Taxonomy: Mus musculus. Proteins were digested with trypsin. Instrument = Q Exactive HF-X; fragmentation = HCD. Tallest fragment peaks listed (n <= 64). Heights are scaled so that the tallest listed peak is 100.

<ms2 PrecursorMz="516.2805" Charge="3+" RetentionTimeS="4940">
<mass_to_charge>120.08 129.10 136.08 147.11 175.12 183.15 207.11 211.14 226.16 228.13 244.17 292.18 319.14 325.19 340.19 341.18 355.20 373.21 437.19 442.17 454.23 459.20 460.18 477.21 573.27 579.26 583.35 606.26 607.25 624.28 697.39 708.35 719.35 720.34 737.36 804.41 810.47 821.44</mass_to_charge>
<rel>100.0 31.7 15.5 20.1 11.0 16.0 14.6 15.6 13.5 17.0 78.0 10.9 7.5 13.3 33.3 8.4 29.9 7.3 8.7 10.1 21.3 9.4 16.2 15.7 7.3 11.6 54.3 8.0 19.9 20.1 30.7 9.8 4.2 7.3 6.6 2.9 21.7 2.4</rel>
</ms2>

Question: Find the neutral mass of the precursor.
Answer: First m/z − 1.00728, then × 3: 1545.820 Da.

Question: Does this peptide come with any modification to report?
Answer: Modifications to report: none.

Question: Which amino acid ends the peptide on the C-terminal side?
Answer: Lysine (K)

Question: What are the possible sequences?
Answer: FSAGNFLINPLEPK - high, 99%

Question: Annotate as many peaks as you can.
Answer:
* 120.08 = imm. F
* 129.10 = y1-18
* 147.11 = y1
* 183.15 = internal PL-28
* 207.11 = a2
* 211.14 = internal PL
* 226.16 = y2-18
* 228.13 = internal IN
* 244.17 = y2
* 292.18 = y5^2
* 319.14 = internal GNF
* 325.19 = internal INP
* 340.19 = internal PLE
* 355.20 = y3-18
* 373.21 = y3
* 454.23 = internal NPLE
* 459.20 = b5-18
* 460.18 = b5-17
* 477.21 = b5
* 583.35 = y5
* 606.26 = b6-18
* 607.25 = b6-17
* 624.28 = b6
* 697.39 = y6
* 719.35 = b7-18
* 720.34 = b7-17
* 737.36 = b7
* 810.47 = y7

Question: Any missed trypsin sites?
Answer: It has none.

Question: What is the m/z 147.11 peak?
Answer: m/z 147.11 = y1; the last residue (K), charge 1+.

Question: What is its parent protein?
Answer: SRSF protein kinase 1 (Srpk1, O70551), residues 466 to 479.